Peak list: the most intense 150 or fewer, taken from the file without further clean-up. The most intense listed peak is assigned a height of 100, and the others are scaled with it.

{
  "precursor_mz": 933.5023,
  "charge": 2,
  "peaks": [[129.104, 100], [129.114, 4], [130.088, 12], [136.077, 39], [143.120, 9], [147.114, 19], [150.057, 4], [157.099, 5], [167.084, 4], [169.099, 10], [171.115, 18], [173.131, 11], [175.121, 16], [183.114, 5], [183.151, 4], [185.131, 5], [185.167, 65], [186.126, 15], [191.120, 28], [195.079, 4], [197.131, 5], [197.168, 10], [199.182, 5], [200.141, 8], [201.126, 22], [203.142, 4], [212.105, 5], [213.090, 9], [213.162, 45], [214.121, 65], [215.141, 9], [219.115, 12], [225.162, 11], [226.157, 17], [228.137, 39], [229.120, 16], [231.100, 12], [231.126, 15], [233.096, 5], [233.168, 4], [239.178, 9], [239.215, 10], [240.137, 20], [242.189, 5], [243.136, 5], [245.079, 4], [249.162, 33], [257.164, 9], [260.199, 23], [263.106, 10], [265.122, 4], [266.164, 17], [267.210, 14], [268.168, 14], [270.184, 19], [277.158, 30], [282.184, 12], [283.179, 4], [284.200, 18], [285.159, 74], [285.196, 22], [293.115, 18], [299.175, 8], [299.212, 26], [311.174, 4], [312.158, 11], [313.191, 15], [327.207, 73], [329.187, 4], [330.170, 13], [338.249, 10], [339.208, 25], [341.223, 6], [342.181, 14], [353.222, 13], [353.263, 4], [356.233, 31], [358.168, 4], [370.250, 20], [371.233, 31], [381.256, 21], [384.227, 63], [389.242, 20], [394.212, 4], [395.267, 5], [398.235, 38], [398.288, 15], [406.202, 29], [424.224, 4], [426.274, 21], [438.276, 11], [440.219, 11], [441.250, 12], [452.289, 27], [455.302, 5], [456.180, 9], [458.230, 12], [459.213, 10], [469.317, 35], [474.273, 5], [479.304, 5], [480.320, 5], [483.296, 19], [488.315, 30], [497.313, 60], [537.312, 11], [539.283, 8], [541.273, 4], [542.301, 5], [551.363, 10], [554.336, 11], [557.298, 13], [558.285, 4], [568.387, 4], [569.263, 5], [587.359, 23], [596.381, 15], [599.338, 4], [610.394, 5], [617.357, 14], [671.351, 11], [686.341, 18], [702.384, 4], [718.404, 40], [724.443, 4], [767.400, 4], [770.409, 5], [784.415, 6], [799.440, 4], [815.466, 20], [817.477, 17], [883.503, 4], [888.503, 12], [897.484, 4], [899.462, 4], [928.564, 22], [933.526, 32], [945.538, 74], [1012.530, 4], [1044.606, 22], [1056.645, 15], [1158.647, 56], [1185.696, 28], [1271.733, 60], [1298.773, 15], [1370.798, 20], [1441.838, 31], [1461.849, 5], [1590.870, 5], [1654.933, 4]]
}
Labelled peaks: nothing assigned
Leading candidate: unassigned
Neutral mass: 1864.990 Da

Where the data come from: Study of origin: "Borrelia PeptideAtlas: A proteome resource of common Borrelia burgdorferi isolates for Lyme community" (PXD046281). Organism: Borreliella burgdorferi.